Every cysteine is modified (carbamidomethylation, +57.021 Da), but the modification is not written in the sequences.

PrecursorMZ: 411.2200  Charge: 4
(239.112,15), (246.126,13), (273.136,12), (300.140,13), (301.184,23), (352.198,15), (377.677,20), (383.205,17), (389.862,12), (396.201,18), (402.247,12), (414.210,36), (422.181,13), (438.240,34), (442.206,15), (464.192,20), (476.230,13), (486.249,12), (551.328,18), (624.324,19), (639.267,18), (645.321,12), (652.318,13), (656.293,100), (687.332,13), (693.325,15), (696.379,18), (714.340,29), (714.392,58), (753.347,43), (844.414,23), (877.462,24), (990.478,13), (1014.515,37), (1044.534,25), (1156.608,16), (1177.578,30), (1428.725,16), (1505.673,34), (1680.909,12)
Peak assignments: 301.184 [y3] | 352.198 [b3] | 383.205 [b6^2+] | 414.210 [internal-HIY] | 464.192 [internal-YHY] | 551.328 [y5] | 714.392 [y6] | 877.462 [y7] | 1014.515 [y8] | 1177.578 [y9]
Likeliest peptide: LTHIYHYYIHGPK (firm)
Calculated monoisotopic mass: 1640.8463 Da
Error: +2.8 ppm
Bonds covered: 7 of 12
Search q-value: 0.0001
From protein: Structural maintenance of chromosomes flexible hinge domain-containing protein 1 (Smchd1, Q6P5D8)
Protein's organism: Mus musculus
Precursor neutral mass: 1640.851 Da
Order not shown by the fragments: L1-H3, I9-H10, G11-K13

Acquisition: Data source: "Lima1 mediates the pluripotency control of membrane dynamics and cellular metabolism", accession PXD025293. The biological source of the sample is Mus musculus. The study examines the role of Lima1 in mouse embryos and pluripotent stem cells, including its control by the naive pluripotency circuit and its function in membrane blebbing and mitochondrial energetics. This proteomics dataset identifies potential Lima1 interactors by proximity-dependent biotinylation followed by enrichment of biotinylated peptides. Conditions of this sample: treatment: proximity-dependent biotinylation of Lima1 interactors; extract: anti-biotin antibody enrichment of biotinylated peptides. Proteins were subjected to digestion with trypsin. Acquisition was done on timsTOF Pro. These are deconvoluted peaks, so an ion of higher charge, the precursor included, can appear at its 1+ m/z.